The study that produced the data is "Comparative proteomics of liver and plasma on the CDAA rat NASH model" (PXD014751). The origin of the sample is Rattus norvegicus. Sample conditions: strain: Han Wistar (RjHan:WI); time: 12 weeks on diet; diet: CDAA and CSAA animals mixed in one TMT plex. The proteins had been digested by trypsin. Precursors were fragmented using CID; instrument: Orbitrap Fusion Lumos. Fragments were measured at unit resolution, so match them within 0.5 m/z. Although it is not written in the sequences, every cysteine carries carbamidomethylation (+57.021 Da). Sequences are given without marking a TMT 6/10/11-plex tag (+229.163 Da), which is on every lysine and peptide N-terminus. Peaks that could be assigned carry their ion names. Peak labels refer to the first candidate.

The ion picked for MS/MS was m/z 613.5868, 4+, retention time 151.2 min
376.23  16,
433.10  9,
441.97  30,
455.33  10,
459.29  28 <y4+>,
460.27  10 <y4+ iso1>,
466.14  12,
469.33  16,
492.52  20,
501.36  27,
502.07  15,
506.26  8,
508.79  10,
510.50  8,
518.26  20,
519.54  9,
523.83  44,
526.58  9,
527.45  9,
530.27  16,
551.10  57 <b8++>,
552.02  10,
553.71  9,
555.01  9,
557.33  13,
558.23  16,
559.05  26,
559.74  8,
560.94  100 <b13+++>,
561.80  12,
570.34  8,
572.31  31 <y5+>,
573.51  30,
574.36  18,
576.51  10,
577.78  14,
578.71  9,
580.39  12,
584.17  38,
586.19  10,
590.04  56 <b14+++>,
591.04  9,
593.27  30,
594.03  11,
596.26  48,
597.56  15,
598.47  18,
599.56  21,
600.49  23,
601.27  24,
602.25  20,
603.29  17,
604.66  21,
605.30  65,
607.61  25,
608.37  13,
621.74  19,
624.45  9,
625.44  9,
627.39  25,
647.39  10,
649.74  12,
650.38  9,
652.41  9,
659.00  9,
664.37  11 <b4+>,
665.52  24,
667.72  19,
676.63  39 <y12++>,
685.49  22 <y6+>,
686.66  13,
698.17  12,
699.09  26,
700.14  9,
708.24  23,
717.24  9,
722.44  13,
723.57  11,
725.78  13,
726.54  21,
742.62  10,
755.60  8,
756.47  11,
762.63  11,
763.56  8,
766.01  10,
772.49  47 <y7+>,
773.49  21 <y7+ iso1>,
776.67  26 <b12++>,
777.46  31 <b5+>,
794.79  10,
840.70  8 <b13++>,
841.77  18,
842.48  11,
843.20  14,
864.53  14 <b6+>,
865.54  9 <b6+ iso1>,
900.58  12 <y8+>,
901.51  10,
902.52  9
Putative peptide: ESAFLSHVVSQHQSLLGNIR [almost certain]
Modifications: only the fixed ones | Monoisotopic mass: 2450.3233 Da | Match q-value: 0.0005 | Peptide ends: one end was not made by the enzyme